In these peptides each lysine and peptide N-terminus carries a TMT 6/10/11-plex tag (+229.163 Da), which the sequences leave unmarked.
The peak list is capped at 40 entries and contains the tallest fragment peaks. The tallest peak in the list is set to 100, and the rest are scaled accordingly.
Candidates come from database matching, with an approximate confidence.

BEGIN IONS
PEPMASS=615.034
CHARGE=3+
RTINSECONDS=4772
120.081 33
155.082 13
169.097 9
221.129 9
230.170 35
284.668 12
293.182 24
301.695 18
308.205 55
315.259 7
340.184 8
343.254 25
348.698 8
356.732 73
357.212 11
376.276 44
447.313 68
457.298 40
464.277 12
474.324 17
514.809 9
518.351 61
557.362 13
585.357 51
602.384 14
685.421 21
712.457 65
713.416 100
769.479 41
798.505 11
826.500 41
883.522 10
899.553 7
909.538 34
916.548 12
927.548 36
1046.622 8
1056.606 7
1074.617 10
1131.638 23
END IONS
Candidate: LNQQLTFGPPAAK (firm, 99%)
Mods: only the fixed ones
Elemental formula: C79[13C]8H141N19[15N]2O22
Intensity explained: 86%
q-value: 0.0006
From protein: Delta-1-pyrroline-5-carboxylate synthase (P5CS, Q9VNW6)
Residues: 636-648
Organism: Drosophila melanogaster
Labelled peaks: 376.276 -> y1 | 447.313 -> y2 | 518.351 -> y3 | 308.205 -> y4^2 | 712.457 -> y5 | 356.732 -> y5^2 | 769.479 -> y6 | 916.548 -> y7 | 343.254 -> b1 | 457.298 -> b2 | 585.357 -> b3 | 713.416 -> b4 | 826.500 -> b5 | 927.548 -> b6 | 1074.617 -> b7 | 1131.638 -> b8 | 909.538 -> b6-H2O | 1056.606 -> b7-H2O | 315.259 -> a1 | 557.362 -> a3 | 685.421 -> a4 | 798.505 -> a5 | 899.553 -> a6 | 1046.622 -> a7 | 155.082 -> internal-GP | 169.097 -> internal-PA | 120.081 -> imm(F) | 230.170 -> intact tag

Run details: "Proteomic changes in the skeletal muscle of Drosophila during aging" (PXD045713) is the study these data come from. Organism(s): Drosophila melanogaster. Sample conditions: run type: fraction series; strain: w1118; material: thorax (skeletal muscle), male; mixed conditions: age 1 week and 8 weeks; fraction: 7. The proteins underwent trypsin digestion. MS instrument: Orbitrap Fusion | fragmentation: HCD.